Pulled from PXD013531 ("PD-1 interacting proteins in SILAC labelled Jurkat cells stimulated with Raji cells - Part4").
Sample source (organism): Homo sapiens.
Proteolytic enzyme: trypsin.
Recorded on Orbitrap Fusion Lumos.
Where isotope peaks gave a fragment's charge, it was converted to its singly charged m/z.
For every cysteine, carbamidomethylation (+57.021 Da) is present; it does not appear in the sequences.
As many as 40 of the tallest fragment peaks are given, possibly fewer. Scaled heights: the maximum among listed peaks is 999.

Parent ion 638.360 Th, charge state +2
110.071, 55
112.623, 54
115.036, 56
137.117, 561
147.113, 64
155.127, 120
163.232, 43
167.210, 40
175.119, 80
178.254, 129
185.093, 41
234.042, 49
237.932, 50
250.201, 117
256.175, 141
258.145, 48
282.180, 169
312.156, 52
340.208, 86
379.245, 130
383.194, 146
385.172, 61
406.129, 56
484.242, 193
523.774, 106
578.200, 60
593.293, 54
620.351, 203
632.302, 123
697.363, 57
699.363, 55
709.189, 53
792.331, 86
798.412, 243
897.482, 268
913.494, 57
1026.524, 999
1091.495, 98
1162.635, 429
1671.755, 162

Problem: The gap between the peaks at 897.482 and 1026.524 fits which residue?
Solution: The gap equals 129.042 and corresponds to glutamate (E), which has a residue mass of 129.043.

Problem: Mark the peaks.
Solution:
mz,ion
155.127,y_1 +K(+8)
340.208,y_3 +AN
697.363,y_6 +EEV
798.412,y_7 +T
897.482,y_8 +V
1026.524,y_9 +E
1162.635,y_10 +K(+8)
250.201,b_2 +IK(+8)
379.245,b_3 +E
137.117,y_1-H2O

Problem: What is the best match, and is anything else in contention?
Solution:
- IK(+8)EVTEEVANK(+8) - confident, 99%

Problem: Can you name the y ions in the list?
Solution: y1, y3, y6, y7, y8, y9 and y10.

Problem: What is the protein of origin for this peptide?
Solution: Mitofusin-1 (MFN1, Q8IWA4), residues 398 to 408.